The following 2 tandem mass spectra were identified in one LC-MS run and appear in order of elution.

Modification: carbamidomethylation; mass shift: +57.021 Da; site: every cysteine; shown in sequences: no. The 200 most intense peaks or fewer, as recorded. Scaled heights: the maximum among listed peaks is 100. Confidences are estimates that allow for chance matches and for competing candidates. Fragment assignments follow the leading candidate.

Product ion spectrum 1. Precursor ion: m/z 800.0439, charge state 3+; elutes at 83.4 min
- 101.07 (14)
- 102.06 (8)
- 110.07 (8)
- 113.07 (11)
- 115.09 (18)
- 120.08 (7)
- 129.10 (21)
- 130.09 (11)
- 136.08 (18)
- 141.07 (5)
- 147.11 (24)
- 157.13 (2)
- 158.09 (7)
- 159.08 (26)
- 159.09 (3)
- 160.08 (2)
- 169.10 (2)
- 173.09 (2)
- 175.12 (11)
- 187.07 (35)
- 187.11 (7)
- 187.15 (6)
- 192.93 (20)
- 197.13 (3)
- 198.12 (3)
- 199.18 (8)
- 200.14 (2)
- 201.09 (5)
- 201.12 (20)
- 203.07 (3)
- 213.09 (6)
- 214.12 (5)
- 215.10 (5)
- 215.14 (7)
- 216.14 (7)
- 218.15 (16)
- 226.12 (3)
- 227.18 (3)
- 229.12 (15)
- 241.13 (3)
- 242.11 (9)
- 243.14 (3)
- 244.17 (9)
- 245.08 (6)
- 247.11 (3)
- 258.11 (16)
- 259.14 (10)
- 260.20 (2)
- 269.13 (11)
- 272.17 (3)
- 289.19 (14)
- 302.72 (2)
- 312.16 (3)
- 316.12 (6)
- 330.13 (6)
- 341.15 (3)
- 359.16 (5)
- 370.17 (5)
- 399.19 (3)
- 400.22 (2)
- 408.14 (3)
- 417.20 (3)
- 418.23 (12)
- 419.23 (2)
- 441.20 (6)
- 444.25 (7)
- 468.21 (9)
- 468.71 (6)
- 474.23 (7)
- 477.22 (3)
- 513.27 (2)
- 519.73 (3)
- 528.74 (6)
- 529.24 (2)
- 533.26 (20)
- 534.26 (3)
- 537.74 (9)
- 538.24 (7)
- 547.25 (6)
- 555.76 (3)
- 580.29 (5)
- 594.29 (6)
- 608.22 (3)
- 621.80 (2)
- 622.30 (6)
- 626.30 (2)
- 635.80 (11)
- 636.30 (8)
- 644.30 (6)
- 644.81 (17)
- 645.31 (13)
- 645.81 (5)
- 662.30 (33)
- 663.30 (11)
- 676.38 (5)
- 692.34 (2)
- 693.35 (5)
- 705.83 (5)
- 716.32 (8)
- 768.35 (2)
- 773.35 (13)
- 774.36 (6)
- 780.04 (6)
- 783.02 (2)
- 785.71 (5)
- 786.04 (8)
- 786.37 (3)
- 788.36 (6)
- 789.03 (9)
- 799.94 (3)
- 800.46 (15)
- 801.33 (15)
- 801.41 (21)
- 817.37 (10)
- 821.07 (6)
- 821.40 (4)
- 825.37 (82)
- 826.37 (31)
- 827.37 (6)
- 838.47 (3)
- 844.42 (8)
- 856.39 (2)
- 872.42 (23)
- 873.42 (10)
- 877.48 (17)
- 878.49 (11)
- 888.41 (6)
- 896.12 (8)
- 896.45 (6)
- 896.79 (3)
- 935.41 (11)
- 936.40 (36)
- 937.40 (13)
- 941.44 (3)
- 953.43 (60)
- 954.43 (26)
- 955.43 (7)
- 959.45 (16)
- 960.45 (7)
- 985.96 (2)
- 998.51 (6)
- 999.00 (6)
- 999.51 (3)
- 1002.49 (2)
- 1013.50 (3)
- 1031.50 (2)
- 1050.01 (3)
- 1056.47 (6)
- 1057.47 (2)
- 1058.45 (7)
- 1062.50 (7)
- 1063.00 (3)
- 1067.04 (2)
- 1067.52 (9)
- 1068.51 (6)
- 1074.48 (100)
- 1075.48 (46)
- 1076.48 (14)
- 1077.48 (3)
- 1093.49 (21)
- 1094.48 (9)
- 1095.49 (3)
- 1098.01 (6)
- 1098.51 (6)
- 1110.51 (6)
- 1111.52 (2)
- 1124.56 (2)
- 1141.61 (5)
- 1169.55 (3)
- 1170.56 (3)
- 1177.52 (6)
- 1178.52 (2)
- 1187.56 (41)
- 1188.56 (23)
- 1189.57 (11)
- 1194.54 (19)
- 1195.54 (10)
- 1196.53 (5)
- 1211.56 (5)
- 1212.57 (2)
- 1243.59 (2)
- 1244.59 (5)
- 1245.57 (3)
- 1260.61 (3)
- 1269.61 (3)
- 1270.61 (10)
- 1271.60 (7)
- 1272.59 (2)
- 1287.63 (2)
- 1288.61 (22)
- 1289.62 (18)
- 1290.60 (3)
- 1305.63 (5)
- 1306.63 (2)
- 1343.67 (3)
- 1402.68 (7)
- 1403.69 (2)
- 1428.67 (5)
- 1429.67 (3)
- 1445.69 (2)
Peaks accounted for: y1+ +K (147.11), y2+ +A (218.15), y3+ +A (289.19), y4+ +E (418.23), y5+ +D (533.26), y6+ +E (662.30), y7+ +Y (825.37), y8+ +Q (953.43), y8++ (477.22), y9+ +R[Deamidated] (1110.51), y9++ (555.76), y10+ +T (1211.56), b2+ +DA (187.07), b3+ +A (258.11), b4+ +T (359.16), b7+ +ERE (773.35), b8+ +V (872.42), b9+ +S (959.45), b10+ +D (1074.48), b10++ (537.74), b11+ +L (1187.56), b11++ (594.29), b12+ +T (1288.61), b12++ (644.81), b13+ +R[Deamidated] (1445.69), y1-H2O+ (129.10), y1-NH3+ (130.09), y2-H2O+ (200.14), y2-NH3+ (201.12), y4-H2O+ (400.22), y8-H2O+ (935.41), y8-NH3+ (936.40), y8-H2O++ (468.21), y9-NH3+ (1093.49), y9-NH3++ (547.25), y10-NH3+ (1194.54), y18-NH3++ (1062.50), y19-NH3++ (1098.01), b4-H2O+ (341.15), b9-H2O+ (941.44), b10-H2O+ (1056.47), b10-H2O++ (528.74), b11-H2O+ (1169.55), b12-H2O++ (635.80), b13-NH3+ (1428.67), a2+ (159.08), a8+ (844.42), a12+ (1260.61), int VS-H2O (169.10), int AT (173.09), int VS (187.11), int LT-CO (187.15), int LT-H2O (197.13), int EA (201.09), int SD (203.07), int LT (215.14), int EV (229.12), int TR[Deamidated]-H2O (241.13), int ED (245.08), int TR[Deamidated] (259.14), int DEA (316.12), int YED (408.14), int SDLT (417.20), imm Q (101.07), imm E (102.06), imm Y (136.08), a2+ iso1 (160.08), y4+ iso1 (419.23), y8-H2O++ iso1 (468.71), b10-H2O++ iso1 (529.24), y5+ iso1 (534.26), b10++ iso1 (538.24), b12-H2O++ iso1 (636.30), b12++ iso1 (645.31), b12++ iso2 (645.81), y6+ iso1 (663.30), b7+ iso1 (774.36), y7+ iso1 (826.37), y7+ iso2 (827.37), b8+ iso1 (873.42), y8-NH3+ iso1 (937.40), y8+ iso1 (954.43), y8+ iso2 (955.43), b9+ iso1 (960.45), b10-H2O+ iso1 (1057.47), y18-NH3++ iso1 (1063.00), b10+ iso1 (1075.48), b10+ iso2 (1076.48), b10+ iso3 (1077.48), y9-NH3+ iso1 (1094.48), y9-NH3+ iso2 (1095.49), y19-NH3++ iso1 (1098.51), y9+ iso1 (1111.52), b11-H2O+ iso1 (1170.56), b11+ iso1 (1188.56), b11+ iso2 (1189.57), y10-NH3+ iso1 (1195.54), y10-NH3+ iso2 (1196.53), y10+ iso1 (1212.57), b12+ iso1 (1289.62), b13-NH3+ iso1 (1429.67)
Match: DAATEREVSDLTR[Deamidated]QYEDEAAK
Est. probability: 99%
Taxon: Homo sapiens | Observed mass: 2397.110 Da

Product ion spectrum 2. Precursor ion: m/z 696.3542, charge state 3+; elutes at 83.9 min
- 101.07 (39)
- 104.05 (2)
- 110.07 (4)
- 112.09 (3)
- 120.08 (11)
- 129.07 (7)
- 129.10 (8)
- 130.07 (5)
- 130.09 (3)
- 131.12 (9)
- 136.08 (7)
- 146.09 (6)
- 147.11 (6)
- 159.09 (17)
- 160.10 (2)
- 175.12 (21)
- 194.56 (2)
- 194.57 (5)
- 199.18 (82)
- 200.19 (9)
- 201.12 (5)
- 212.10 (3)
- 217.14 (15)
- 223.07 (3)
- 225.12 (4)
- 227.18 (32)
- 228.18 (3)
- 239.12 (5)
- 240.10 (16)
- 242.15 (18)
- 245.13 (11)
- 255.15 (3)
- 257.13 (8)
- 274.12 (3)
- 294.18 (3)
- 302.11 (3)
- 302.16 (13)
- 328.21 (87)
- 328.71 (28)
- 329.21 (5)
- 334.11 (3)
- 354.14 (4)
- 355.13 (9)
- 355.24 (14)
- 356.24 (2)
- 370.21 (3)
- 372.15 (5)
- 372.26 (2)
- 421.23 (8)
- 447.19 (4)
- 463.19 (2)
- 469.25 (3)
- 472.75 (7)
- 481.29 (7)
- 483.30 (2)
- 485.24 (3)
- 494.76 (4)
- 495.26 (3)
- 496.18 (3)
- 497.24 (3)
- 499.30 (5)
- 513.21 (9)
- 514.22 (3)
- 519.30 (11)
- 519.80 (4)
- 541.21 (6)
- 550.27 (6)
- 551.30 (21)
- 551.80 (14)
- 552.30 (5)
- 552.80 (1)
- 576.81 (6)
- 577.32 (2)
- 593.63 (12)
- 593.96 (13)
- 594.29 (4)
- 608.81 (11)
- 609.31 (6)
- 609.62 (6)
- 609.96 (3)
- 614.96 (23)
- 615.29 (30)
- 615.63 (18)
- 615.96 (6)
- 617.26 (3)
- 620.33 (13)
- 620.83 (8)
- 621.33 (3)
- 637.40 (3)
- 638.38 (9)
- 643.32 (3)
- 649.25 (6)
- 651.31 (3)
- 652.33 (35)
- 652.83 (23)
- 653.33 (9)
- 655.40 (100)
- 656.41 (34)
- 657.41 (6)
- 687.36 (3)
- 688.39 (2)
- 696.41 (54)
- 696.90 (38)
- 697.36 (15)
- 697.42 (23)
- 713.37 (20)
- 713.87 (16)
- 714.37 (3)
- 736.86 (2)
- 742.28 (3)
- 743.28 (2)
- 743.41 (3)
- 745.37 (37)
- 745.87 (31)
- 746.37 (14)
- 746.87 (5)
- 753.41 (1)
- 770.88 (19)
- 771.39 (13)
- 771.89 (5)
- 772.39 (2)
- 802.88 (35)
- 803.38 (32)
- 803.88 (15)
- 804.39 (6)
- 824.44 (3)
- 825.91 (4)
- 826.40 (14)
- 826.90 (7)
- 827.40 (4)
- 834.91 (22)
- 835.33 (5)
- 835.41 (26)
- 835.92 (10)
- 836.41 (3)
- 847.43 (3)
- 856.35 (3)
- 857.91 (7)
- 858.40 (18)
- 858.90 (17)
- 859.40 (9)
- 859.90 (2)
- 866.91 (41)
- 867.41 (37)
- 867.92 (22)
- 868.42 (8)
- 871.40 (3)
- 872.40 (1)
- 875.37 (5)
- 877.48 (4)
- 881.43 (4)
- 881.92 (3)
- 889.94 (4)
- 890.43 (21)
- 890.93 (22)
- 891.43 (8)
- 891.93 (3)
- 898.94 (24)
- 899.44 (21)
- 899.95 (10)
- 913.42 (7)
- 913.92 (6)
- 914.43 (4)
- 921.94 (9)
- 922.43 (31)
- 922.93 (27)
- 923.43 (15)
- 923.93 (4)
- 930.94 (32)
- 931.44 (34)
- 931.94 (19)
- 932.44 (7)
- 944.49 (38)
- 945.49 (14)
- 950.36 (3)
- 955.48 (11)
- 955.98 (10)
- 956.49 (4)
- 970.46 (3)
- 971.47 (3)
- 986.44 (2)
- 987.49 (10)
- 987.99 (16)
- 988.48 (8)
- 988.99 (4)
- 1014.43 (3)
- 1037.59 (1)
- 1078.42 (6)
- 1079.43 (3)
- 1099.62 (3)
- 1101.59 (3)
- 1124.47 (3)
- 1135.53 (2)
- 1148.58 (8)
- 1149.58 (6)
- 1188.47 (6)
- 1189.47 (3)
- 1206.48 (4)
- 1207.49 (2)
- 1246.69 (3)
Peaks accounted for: y1+ +R (175.12), y6+ (655.40), y6++ (328.21), y9++ +M[Oxidation]AD (494.76), y10+ +L (1101.59), y10++ (551.30), y11++ +D (608.81), y12++ +S (652.33), y13++ +W (745.37), y14++ +D (802.88), y15++ +Q (866.91), y16++ +Q (930.94), y17++ +L (987.49), b2+ +IL (227.18), b3+ +Q (355.24), b4+ +Q (483.30), y6-NH3+ (638.38), y7-NH3+ (753.41), y8-NH3+ (824.44), y10-CH4SO+ (1037.59), y10-CH4SO++ (519.30), y11-CH4SO++ (576.81), y12-CH4SO++ (620.33), y12-H2O++ (643.32), y13-CH4SO++ (713.37), y14-CH4SO++ (770.88), y15-CH4SO++ (834.91), y15-H2O++ (857.91), y15-NH3++ (858.40), y16-CH4SO++ (898.94), y16-H2O++ (921.94), y16-NH3++ (922.43), y17-CH4SO++ (955.48), a2+ (199.18), int AG (129.07), int LQ (242.15), int QQ (257.13), int WS (274.12), int DW (302.11), int M[Oxidation]AD (334.11), int LQQ (370.21), int QQD (372.15), int DLM[Oxidation]A (447.19), int SDLM[Oxidation] (463.19), int PAGVR (481.29), int LQQD (485.24), imm Q (101.07), imm M (104.05), imm R-NH3 (112.09), imm W (159.09), imm W iso1 (160.10), a2+ iso1 (200.19), b2+ iso1 (228.18), y6++ iso1 (328.71), y6++ iso2 (329.21), b3+ iso1 (356.24), y9++ iso1 (495.26), y10-CH4SO++ iso1 (519.80), y10++ iso1 (551.80), y10++ iso2 (552.30), y10++ iso3 (552.80), y11-CH4SO++ iso1 (577.32), y11++ iso1 (609.31), y12-CH4SO++ iso1 (620.83), y12-CH4SO++ iso2 (621.33), y12++ iso1 (652.83), y12++ iso2 (653.33), y6+ iso1 (656.41), y6+ iso2 (657.41), y13-CH4SO++ iso1 (713.87), y13-CH4SO++ iso2 (714.37), y13++ iso1 (745.87), y13++ iso2 (746.37), y13++ iso3 (746.87), y14-CH4SO++ iso1 (771.39), y14-CH4SO++ iso2 (771.89), y14-CH4SO++ iso3 (772.39), y14++ iso1 (803.38), y14++ iso2 (803.88), y14++ iso3 (804.39), y15-CH4SO++ iso1 (835.41), y15-CH4SO++ iso2 (835.92), y15-NH3++ iso1 (858.90), y15-NH3++ iso2 (859.40), y15-NH3++ iso3 (859.90), y15++ iso1 (867.41), y15++ iso2 (867.92), y15++ iso3 (868.42), y16-CH4SO++ iso1 (899.44), y16-CH4SO++ iso2 (899.95), y16-NH3++ iso1 (922.93), y16-NH3++ iso2 (923.43), y16-NH3++ iso3 (923.93), y16++ iso1 (931.44), y16++ iso2 (931.94), y16++ iso3 (932.44), y17-CH4SO++ iso1 (955.98), y17-CH4SO++ iso2 (956.49), y17++ iso1 (987.99), y17++ iso2 (988.48), y17++ iso3 (988.99)
Match: ILQQDWSDLM[Oxidation]ADPAGVRR
Est. probability: 99%
Observed mass: 2086.041 Da

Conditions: The sample is from Homo sapiens. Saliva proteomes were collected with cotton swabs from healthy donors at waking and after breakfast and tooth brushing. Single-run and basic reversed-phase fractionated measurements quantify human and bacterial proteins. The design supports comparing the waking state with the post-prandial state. Recorded for this sample: material: saliva; clinical group: healthy. Proteins were proteolysed with trypsin. Peptide fragmentation: HCD.